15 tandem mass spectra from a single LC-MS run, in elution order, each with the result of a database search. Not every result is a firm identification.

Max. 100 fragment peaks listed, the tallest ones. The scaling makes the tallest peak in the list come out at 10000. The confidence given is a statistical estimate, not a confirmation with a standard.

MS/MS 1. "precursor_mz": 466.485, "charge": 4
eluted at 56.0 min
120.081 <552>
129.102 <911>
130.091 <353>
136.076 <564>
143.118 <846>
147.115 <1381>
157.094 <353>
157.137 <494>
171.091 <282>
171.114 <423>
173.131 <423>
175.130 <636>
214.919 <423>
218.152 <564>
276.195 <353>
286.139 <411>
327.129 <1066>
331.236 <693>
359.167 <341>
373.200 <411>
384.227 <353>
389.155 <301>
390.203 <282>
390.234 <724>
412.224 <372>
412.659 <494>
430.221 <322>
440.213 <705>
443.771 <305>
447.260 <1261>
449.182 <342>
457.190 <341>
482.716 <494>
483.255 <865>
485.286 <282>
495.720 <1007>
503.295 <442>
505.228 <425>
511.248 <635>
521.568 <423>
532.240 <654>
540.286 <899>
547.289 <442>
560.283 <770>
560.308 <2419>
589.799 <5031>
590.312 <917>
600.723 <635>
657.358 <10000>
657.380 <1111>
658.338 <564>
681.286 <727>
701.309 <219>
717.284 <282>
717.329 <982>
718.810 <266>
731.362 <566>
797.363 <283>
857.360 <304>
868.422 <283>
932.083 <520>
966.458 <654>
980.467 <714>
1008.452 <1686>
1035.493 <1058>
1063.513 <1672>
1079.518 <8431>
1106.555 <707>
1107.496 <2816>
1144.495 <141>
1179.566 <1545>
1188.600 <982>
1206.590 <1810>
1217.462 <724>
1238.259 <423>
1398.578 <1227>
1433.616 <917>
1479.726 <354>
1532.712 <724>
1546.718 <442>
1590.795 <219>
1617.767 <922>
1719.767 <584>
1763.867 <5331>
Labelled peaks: none made
Peptide matches: not identified
Observed mass: 1861.911 Da

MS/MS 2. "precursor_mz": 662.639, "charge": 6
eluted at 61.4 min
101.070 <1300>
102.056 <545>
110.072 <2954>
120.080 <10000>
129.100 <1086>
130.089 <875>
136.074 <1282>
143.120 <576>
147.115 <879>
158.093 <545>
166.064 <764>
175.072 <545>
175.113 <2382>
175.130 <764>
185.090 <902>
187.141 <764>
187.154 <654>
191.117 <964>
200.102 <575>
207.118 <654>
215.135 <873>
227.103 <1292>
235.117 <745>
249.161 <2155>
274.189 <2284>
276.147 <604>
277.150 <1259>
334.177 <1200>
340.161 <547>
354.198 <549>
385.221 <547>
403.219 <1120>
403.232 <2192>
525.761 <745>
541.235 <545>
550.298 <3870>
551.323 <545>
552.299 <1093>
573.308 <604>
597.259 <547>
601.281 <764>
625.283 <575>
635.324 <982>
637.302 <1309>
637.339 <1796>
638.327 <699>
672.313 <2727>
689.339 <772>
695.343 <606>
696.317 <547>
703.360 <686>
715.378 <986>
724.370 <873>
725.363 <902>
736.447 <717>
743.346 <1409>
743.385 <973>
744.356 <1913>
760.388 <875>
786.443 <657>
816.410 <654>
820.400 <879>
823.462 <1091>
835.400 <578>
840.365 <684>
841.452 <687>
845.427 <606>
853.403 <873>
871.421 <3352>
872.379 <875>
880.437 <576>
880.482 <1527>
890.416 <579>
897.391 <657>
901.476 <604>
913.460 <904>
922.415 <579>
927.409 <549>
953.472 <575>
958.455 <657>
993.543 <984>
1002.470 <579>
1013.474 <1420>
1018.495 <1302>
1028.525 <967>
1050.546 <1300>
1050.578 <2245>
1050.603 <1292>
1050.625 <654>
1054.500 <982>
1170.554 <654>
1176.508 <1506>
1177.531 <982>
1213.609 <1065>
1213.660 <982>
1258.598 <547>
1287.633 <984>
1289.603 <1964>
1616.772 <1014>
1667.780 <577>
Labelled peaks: {"274.189": "y2", "403.232": "y3", "550.298": "y4", "637.339": "y5", "724.370": "y6", "1013.474": "y9", "1176.508": "y10", "1289.603": "y11", "601.281": "b5", "672.313": "b6", "743.346": "b7", "871.421": "b8", "1018.495": "b9", "1667.780": "b30++", "158.093": "y1-NH3", "385.221": "y3-H2O", "354.198": "b3-NH3", "235.117": "b4-NH3++", "725.363": "b7-H2O", "853.403": "b8-H2O", "637.302": "b12-H2O++", "101.070": "imm. Q", "102.056": "imm. E", "110.072": "imm. H", "120.080": "imm. F", "136.074": "imm. Y"}
Peptide matches: {"KEIDDAAQFATTDPEPHLEELGHHIYSSDSSFEVR": "probable"}
Observed mass: 3969.790 Da
Order taken from the database: K1-D5, A10-H24, S27-D29, V34-R35

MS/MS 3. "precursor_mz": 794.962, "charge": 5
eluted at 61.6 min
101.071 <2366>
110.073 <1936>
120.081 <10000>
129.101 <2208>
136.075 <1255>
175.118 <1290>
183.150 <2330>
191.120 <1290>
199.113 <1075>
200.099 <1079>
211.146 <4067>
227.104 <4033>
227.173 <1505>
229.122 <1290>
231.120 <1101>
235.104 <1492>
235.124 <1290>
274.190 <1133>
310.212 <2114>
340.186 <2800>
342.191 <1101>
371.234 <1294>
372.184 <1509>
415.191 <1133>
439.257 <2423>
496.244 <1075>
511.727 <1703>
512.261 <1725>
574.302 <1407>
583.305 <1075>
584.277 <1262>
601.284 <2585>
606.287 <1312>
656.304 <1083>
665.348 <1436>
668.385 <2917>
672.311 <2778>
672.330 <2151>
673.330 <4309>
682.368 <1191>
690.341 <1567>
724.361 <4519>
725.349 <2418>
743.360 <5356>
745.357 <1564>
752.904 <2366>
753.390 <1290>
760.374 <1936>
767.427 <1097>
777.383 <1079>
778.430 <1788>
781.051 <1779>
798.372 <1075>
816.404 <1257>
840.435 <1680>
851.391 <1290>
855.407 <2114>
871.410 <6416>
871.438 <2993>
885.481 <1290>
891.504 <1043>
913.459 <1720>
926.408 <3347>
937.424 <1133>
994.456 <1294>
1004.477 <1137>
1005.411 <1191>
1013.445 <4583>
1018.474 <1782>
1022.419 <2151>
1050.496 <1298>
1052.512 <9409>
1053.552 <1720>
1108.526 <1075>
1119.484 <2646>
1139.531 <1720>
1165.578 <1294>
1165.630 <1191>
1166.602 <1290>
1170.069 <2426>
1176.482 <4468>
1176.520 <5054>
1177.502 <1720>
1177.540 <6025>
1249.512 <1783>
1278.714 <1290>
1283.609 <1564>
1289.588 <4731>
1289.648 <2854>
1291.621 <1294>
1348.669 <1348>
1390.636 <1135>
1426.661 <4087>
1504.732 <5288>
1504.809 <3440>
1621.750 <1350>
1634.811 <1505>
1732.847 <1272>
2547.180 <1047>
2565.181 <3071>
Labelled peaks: {"175.118": "y1", "274.190": "y2", "724.361": "y6", "926.408": "y8", "1013.445": "y9", "1176.520": "y10", "1289.588": "y11", "1426.661": "y12", "1170.069": "y20++", "2565.181": "y22", "371.234": "b3", "601.284": "b5", "672.311": "b6", "743.360": "b7", "372.184": "b7++", "871.410": "b8", "1018.474": "b9", "1291.621": "b12", "2547.180": "y22-H2O", "725.349": "b7-H2O", "574.302": "internal-PEPHL", "606.287": "internal-PHLEE", "101.071": "imm. Q", "110.073": "imm. H", "120.081": "imm. F", "136.075": "imm. Y"}
Peptide matches: {"KEIDDAAQFATTDPEPHLEELGHHIYSSDSSFEVR": "probable"}
Observed mass: 3969.774 Da
Order taken from the database: K1-I3, A10-T12, P14-E15, P16-H23, S28-D29, S30-E33

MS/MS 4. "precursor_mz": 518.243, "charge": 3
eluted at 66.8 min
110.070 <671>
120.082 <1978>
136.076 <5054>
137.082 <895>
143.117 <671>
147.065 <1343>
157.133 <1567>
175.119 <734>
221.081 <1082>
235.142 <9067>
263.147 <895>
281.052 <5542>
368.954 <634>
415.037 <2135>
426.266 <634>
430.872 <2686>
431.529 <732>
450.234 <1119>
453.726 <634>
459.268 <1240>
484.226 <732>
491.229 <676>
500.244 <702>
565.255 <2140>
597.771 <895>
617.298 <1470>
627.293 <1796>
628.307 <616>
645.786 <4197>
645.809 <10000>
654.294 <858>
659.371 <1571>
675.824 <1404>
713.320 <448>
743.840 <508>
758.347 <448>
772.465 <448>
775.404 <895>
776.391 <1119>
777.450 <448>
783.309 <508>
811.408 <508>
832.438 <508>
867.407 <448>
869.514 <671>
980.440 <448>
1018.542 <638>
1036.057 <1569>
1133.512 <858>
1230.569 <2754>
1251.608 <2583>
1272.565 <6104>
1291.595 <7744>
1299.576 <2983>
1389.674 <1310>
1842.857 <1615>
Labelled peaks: none made
Peptide matches: none found
Observed mass: 1551.707 Da

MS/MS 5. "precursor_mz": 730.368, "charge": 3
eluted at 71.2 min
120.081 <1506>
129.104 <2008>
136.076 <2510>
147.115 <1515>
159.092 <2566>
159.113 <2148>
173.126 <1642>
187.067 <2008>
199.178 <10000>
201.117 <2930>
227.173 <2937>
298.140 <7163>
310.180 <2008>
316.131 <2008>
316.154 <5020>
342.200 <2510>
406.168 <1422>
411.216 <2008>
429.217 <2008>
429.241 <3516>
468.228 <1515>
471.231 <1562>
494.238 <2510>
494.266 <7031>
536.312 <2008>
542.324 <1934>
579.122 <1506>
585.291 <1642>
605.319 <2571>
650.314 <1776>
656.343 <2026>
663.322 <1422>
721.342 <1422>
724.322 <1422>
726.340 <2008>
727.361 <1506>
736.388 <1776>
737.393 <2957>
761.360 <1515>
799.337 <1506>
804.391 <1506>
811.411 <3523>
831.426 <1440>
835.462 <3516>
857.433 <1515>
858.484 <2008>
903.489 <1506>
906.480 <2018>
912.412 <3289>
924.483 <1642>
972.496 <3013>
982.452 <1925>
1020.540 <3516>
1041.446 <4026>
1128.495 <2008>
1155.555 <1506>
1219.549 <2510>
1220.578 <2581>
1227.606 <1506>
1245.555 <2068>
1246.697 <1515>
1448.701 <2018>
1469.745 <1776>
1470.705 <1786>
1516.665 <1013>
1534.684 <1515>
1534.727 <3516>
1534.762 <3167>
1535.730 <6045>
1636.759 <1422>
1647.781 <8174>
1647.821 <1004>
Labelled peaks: {"147.115": "y1", "310.180": "y2", "494.266": "y4", "736.388": "y6", "835.462": "y7", "972.496": "y8", "1534.727": "y13", "1647.821": "y14", "924.483": "y16++", "227.173": "b2", "342.200": "b3", "429.241": "b4", "542.324": "b5", "727.361": "b13++", "129.104": "y1-H2O", "411.216": "b4-H2O", "199.178": "a2", "298.140": "internal-LDS-H2O", "316.154": "internal-LDS", "136.076": "imm. Y", "1535.730": "y13 isotope"}
Peptide matches: {"ILDSLISDLSC[Carbamidomethyl]HVIEPSYK": "confident"}
Observed mass: 2188.082 Da
Order taken from the database: S7-C11, I14-E15, P16-S17

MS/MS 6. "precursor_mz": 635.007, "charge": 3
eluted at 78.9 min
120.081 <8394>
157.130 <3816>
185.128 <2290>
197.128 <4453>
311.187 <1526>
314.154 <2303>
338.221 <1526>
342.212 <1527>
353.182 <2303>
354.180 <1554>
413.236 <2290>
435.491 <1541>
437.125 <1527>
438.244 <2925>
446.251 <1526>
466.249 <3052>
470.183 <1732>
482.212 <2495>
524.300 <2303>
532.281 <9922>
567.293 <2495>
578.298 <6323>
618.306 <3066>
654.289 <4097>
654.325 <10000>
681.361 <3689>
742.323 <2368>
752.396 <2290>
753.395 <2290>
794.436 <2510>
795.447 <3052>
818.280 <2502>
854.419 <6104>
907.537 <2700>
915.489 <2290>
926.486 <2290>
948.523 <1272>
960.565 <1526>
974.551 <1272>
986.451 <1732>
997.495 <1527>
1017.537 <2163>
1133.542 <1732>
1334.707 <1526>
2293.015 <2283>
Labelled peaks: {"466.249": "y4", "567.293": "y5", "654.325": "y6", "753.395": "y7", "185.128": "b2", "681.361": "b8", "794.436": "b9", "907.537": "b10", "1334.707": "y13-NH3", "960.565": "b11-H2O", "157.130": "a2", "120.081": "imm. F"}
Peptide matches: {"LAGPAAAELLAATVSTGFSR": "probable"}
Protein's organism: Pan troglodytes
Observed mass: 1901.999 Da
Order taken from the database: L1-A2, G3-E8, A11-T13, G17-R20

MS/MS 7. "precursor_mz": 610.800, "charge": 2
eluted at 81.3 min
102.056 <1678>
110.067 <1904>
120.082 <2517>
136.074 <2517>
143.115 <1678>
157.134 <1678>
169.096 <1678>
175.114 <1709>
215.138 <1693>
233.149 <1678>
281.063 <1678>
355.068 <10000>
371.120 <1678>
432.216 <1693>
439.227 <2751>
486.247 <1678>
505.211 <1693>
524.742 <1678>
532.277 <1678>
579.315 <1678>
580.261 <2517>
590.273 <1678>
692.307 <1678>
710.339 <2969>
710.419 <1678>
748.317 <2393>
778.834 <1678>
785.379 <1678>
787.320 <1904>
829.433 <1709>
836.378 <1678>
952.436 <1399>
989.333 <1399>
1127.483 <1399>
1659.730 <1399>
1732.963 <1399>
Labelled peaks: none made
Peptide matches: no peptide assigned
Observed mass: 1219.585 Da

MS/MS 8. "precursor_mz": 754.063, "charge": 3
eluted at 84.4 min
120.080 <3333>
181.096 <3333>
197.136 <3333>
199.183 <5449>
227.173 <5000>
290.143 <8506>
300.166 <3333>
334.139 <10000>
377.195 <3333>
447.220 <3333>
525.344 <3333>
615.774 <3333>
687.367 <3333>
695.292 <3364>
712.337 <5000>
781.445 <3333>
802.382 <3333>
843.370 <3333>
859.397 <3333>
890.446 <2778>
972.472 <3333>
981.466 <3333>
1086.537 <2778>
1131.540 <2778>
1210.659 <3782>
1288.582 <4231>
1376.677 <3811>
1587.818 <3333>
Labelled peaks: {"290.143": "y2", "712.337": "y6", "859.397": "y7", "972.472": "y8", "1587.818": "y15", "227.173": "b2", "695.292": "y6-NH3", "199.183": "a2", "334.139": "internal-FGE", "447.220": "internal-LFGE", "120.080": "imm. F"}
Peptide matches: {"ILFGEIVLSGGTTLFHGLDDR": "probable"}
Observed mass: 2259.167 Da
Order taken from the database: F3-I6, V7-T13, H16-D19, D20-R21

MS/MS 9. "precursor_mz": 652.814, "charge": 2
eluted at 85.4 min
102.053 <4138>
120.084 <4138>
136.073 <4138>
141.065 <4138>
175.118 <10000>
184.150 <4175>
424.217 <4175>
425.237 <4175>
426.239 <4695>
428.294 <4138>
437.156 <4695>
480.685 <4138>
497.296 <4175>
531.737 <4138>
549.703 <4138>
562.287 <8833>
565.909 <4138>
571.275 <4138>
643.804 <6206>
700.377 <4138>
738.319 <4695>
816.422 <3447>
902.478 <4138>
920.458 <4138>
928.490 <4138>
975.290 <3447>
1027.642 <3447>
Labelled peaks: none made
Peptide matches: no confident match
Observed mass: 1303.613 Da

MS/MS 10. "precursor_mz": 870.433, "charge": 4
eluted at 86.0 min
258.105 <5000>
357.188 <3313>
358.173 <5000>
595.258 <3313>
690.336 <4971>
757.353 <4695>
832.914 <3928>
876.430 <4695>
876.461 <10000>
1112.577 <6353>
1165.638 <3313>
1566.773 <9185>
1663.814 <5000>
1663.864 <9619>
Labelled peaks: {"876.461": "y7", "1112.577": "y9", "1566.773": "y13", "1663.864": "y14", "258.105": "b3", "757.353": "b8"}
Peptide matches: {"AADVTAVEVEEIVDVGAFPPEDIHVPNIYVDR": "possible"}
Observed mass: 3477.703 Da

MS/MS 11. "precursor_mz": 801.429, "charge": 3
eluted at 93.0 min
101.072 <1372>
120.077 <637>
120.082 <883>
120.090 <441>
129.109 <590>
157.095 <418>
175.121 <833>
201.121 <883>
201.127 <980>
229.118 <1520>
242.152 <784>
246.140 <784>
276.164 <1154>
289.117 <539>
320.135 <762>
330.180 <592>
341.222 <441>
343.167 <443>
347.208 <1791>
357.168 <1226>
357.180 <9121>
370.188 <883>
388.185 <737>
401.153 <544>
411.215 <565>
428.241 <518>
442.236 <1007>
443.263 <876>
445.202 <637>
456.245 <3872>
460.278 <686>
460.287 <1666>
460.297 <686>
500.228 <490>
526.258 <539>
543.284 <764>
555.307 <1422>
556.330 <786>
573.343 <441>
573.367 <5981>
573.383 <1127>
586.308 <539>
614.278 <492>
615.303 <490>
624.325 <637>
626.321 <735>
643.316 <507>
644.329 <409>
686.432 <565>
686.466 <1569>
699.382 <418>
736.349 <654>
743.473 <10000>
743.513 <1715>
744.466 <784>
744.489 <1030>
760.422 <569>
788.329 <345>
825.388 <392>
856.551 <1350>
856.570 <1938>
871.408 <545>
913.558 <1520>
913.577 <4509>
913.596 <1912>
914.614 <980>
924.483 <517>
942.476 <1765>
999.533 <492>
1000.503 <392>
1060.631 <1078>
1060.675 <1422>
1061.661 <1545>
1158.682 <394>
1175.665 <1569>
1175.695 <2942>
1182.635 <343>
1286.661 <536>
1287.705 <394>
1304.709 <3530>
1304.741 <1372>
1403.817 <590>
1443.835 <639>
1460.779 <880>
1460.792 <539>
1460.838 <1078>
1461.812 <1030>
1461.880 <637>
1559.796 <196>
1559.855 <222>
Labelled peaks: {"175.121": "y1", "276.164": "y2", "347.208": "y3", "460.287": "y4", "573.367": "y5", "686.466": "y6", "743.473": "y7", "856.570": "y8", "913.577": "y9", "1060.631": "y10", "1175.665": "y11", "1304.709": "y12", "1403.817": "y13", "1460.792": "y14", "1559.855": "y15", "924.483": "y18++", "229.118": "b2", "357.180": "b3", "456.245": "b4", "555.307": "b5", "942.476": "b9", "330.180": "y3-NH3", "443.263": "y4-NH3", "1287.705": "y12-NH3", "624.325": "b6-H2O", "201.121": "a2", "157.095": "internal-VG", "101.072": "imm. Q", "120.082": "imm. F"}
Peptide matches: {"DLQVVSSNVGVEDFGLGLLLATR": "confident"}
Protein's organism: Pan troglodytes
Observed mass: 2401.265 Da
Order taken from the database: D1-L2, S6-N8

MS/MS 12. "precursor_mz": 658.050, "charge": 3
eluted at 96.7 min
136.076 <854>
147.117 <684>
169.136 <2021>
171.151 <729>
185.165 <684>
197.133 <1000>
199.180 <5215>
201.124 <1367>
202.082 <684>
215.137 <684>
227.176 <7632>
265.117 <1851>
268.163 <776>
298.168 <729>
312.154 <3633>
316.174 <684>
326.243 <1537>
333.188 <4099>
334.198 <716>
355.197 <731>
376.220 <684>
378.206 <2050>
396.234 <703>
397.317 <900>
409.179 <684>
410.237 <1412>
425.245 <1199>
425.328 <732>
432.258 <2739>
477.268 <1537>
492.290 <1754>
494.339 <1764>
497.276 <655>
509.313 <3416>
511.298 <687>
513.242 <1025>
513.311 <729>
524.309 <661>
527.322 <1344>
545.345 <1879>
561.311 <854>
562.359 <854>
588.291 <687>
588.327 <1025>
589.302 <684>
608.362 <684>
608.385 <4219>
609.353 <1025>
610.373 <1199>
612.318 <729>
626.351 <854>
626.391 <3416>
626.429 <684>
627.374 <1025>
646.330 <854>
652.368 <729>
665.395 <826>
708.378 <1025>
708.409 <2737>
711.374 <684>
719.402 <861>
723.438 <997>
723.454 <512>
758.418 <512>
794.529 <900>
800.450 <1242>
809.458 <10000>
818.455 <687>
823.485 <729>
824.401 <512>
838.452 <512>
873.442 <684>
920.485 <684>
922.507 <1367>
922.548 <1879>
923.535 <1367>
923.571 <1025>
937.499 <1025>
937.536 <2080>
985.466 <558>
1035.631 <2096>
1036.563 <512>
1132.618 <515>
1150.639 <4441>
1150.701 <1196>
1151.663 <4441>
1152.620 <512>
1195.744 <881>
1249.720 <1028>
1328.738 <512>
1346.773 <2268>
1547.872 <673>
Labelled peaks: {"333.188": "y2", "432.258": "y3", "545.345": "y4", "708.409": "y5", "809.458": "y6", "922.548": "y7", "1035.631": "y8", "1150.639": "y9", "1249.720": "y10", "1346.773": "y11", "1547.872": "y13", "227.176": "b2", "326.243": "b3", "626.391": "b6", "723.438": "b7", "937.536": "b9", "396.234": "y6-H2O++", "509.313": "y8-H2O++", "1132.618": "y9-H2O", "1328.738": "y11-H2O", "494.339": "b5-H2O", "608.385": "b6-H2O", "609.353": "b6-NH3", "199.180": "a2", "652.368": "p-NH3+++", "202.082": "internal-SN", "215.137": "internal-LT", "265.117": "internal-TY", "312.154": "internal-PVD", "477.268": "internal-TYIV", "136.076": "imm. Y"}
Peptide matches: {"ILVVSNPVDILTYIVWK": "confident"}
Observed mass: 1971.128 Da
Order taken from the database: S5-N6, W16-K17

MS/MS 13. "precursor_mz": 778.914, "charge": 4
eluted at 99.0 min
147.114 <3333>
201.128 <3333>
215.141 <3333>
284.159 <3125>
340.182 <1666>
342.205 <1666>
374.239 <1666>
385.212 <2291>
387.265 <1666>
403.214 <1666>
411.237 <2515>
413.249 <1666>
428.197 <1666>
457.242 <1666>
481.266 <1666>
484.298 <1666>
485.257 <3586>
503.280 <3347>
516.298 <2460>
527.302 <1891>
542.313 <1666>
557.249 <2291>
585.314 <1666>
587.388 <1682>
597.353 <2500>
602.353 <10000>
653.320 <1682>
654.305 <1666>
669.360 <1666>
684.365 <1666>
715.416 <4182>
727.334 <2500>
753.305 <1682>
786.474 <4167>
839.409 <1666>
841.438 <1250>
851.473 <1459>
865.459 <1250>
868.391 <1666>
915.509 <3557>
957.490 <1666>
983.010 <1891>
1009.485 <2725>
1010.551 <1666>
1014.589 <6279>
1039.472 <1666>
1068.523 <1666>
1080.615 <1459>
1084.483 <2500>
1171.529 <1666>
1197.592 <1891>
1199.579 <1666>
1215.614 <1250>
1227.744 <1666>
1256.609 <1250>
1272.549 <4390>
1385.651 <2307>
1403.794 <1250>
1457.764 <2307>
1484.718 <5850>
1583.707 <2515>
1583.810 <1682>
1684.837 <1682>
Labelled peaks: {"147.114": "y1", "374.239": "y3", "503.280": "y4", "602.353": "y5", "786.474": "y7", "915.509": "y8", "1014.589": "y9", "215.141": "b2", "403.214": "b4", "516.298": "b5", "1583.810": "b16", "585.314": "y5-NH3", "284.159": "b3-H2O", "385.212": "b4-H2O", "597.353": "b6-H2O"}
Peptide matches: {"TLSTIVTSTDAASVVHSTDLVVEAIVENLK": "probable"}
Observed mass: 3111.627 Da
Order taken from the database: T1-L2, S3-T4, V6-H16, S17-V21, A24-I25, N28-L29

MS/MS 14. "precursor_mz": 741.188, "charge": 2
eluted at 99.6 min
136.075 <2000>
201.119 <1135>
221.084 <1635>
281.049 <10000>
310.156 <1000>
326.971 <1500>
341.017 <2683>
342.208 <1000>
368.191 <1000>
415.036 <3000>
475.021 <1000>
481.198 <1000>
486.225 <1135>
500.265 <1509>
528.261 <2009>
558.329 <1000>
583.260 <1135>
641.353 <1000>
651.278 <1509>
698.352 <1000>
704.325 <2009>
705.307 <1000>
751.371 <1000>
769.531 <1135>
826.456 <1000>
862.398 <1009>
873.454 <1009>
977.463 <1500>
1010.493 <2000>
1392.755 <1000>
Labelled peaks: none made
Peptide matches: unidentified
Observed mass: 1480.361 Da

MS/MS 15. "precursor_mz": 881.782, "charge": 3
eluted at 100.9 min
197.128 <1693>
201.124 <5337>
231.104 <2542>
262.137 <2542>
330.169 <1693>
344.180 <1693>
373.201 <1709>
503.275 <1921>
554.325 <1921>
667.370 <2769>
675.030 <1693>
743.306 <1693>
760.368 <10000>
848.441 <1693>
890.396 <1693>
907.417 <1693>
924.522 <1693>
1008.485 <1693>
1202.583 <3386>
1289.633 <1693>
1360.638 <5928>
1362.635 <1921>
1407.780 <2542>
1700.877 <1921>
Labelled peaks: {"262.137": "y2", "503.275": "y4", "760.368": "y6", "907.417": "y7", "1008.485": "y8", "1202.583": "y10", "1360.638": "y12", "330.169": "b3", "890.396": "y7-NH3", "667.370": "b6-H2O", "201.124": "a2", "344.180": "internal-ITE"}
Peptide matches: {"DITELLMQLLLASGHTFPC[Carbamidomethyl]QLDK": "probable"}
Observed mass: 2642.324 Da
Order taken from the database: D1-T3, E4-L11, A12-S13, G14-H15, P18-C19, Q20-L21, D22-K23

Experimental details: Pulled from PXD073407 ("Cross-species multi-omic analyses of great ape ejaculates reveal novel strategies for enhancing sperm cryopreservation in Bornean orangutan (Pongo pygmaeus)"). The study covers Pan troglodytes and Pongo pygmaeus. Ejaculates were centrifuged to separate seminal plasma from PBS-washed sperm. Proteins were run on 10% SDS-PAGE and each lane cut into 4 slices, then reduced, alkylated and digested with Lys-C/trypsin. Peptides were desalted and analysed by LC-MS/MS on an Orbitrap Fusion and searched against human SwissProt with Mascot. Experimental condition: material: sperm cells. The peptides come from proteins digested with trypsin. Recorded on Orbitrap Fusion.